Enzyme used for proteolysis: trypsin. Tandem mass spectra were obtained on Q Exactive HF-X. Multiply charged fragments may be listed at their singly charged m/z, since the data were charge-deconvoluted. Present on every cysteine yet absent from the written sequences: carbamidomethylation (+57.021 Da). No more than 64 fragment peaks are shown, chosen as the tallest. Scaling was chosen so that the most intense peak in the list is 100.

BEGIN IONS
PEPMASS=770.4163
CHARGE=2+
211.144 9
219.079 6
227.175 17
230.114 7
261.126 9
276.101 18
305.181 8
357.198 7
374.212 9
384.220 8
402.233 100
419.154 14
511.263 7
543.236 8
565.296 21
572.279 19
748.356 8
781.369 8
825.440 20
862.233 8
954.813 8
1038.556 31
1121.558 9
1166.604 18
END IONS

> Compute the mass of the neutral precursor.
1538.818 Da, where the mass equals 2 times (m/z − 1.00728).

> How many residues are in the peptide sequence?
Its length is 14 residues.

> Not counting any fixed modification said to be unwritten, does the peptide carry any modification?
The answer is yes: oxidation on M3.

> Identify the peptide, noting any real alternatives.
ILM(+15.99)QGGVFLYPGTK
ID confidence: confident, 99%

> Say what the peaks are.
  227.175 b2
  261.126 LM(+15.99) internal
  276.101 M(+15.99)Q internal
  305.181 y3
  374.212 b3
  384.220 y4-H2O
  402.233 y4
  565.296 y5
  825.440 y7
  1038.556 y10
  1121.558 b10-NH3

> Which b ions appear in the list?
b2 and b3.

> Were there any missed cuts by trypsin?
There are none.